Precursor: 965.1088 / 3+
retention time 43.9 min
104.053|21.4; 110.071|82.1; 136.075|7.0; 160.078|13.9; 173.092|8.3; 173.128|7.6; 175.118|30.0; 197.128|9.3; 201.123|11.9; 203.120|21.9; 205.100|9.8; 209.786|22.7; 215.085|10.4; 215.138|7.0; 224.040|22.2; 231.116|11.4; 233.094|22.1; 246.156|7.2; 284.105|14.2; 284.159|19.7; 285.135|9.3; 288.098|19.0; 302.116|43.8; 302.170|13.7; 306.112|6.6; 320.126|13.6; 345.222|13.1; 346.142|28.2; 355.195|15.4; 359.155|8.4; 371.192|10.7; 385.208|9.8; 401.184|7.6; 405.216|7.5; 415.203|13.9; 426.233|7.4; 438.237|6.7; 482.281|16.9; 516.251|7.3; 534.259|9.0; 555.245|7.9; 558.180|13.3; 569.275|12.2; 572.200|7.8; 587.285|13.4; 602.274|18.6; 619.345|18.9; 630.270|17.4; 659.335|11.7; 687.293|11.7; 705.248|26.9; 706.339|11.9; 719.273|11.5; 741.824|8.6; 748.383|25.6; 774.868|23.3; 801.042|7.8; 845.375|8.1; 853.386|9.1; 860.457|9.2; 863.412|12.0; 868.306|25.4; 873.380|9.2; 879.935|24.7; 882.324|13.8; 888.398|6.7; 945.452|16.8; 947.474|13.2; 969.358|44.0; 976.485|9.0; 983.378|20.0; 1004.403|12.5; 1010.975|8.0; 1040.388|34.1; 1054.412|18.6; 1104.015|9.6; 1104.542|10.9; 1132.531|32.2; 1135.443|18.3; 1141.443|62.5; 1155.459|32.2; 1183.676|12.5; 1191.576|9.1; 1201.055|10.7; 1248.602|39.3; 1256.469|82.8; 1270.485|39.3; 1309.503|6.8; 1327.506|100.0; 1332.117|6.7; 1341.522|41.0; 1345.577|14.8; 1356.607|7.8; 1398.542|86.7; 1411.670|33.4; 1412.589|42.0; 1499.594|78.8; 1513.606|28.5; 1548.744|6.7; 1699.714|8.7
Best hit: MVDFHGWMMPLHYGSQLDEHHAVR (prob. 65%); MVDFHGWMMPLHYGSQIDEHHAVR (prob. 30%)
Mass alone cannot separate the I and L versions.
Peaks accounted for for the first candidate: immonium M (104.053); immonium H (110.071); immonium Y (136.075); y1+ (175.118); a2+ (203.120); b2+ (231.116); y3+ (345.222); b3+ (346.142); y4+ (482.281); y10-H2O++ (587.285); a5+ (602.274); y5+ (619.345); b5+ (630.270); b6+ (687.293); y12++ (706.339); b12++ (741.824); y6+ (748.383); y13++ (774.868); a7+ (845.375); y7+ (863.412); b7+ (873.380); y15++ (879.935); y22+++ (888.398); y16++ (945.452); y8+ (976.485); b8+ (1004.403); y17++ (1010.975); y18++ (1104.015); y9+ (1104.542); y19++ (1132.531); b9+ (1135.443); y10+ (1191.576); y20++ (1201.055); y11+ (1248.602); y22++ (1332.117); b11+ (1345.577); y12+ (1411.670); y13+ (1548.744)

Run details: Protease used: trypsin. Spectra from Q Exactive HF.